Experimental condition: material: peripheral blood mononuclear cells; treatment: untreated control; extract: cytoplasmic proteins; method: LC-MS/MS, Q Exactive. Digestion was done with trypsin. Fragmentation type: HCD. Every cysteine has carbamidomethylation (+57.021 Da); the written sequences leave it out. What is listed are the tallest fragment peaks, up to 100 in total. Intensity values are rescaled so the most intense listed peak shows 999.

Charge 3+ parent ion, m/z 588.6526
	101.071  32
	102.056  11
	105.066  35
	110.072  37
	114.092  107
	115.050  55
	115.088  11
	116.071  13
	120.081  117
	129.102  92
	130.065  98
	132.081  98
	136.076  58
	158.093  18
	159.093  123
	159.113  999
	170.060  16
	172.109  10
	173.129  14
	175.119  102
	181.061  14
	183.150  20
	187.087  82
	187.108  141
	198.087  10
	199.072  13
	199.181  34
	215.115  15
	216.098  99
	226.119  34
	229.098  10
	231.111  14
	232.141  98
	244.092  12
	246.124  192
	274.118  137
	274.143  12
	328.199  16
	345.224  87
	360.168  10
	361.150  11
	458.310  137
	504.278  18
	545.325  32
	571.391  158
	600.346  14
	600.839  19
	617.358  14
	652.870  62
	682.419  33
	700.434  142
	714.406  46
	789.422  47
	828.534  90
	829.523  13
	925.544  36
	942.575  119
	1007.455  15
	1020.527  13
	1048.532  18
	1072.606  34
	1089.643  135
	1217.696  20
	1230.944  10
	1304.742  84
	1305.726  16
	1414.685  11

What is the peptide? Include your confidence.
SVSWSQFNKEILLGR
Confidence: high

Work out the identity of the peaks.
159.113 → a2
246.124 → int(SW-28)
571.391 → y5
700.434 → y6
187.108 → b2
274.118 → int(SW)
458.310 → y4
1089.643 → y9
159.093 → Imm-W
942.575 → y8
120.081 → Imm-F
175.119 → y1
216.098 → int(SQ)
232.141 → y2
828.534 → y7
345.224 → y3
1304.742 → y11
652.870 → y11^2
789.422 → y13^2
925.544 → y8-17
1072.606 → y9-17
682.419 → y6-18
101.071 → Imm-Q
545.325 → y9^2
1217.696 → y10
600.839 → y10-17^2
158.093 → y1-17
328.199 → y3-17
215.115 → y2-17
600.346 → y10-18^2
274.143 → b3
361.150 → int(SWS)
102.056 → Imm-E
198.087 → int(SQ-18)

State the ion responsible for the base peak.
It is a2 at m/z 159.113: the first 2 residues (SV), charge 1+, minus CO.

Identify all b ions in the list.
b2 and b3.

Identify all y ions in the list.
y1, y2, y3, y4, y5, y6, y7, y8, y9, y10, y11 and y13.